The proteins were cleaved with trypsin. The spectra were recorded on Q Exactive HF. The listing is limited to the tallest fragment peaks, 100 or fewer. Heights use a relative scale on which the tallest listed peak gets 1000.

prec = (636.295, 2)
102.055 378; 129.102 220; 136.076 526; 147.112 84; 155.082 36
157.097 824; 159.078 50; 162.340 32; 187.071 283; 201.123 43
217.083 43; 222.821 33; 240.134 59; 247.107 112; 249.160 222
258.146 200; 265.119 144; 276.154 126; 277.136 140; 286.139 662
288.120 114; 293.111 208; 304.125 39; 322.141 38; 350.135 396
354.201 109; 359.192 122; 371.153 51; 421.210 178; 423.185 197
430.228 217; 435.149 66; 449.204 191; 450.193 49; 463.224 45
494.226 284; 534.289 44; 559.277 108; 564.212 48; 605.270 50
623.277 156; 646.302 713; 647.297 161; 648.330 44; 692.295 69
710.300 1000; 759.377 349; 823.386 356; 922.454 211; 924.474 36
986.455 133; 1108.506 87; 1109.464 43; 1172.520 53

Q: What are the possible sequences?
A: VGEYISEAM[Oxidation]EK
P(correct): 0.99
Runners-up: n/a

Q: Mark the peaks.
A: imm E 102.055, a2 129.102, imm Y 136.076, y1 147.112, b2 157.097, internal GE-CO 159.078, internal GE 187.071, internal IS 201.123, internal SE 217.083, a3 258.146, internal EY-CO 265.119, y2 276.154, b3 286.139, internal SEA 288.120, internal EY 293.111, internal GEY 350.135, y3-CH4SO 359.192, a4 421.210, y3 423.185, y4-CH4SO 430.228, b4 449.204, y4 494.226, y5-H2O 605.270, y5 623.277, y6-CH4SO 646.302, y6-H2O 692.295, y6 710.300, y7 823.386, y8-CH4SO 922.454, y8 986.455, y10 1172.520

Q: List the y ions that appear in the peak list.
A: y1, y2, y3, y4, y5, y6, y7, y8 and y10.

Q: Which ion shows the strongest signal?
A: The signal at m/z 710.300 corresponds to y6, namely the last 6 residues (SEAMEK), charge 1+.

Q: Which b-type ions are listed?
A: b2, b3 and b4.

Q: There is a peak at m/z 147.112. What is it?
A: The peak at m/z 147.112 is assigned to y1, which represents the last residue (K), charge 1+.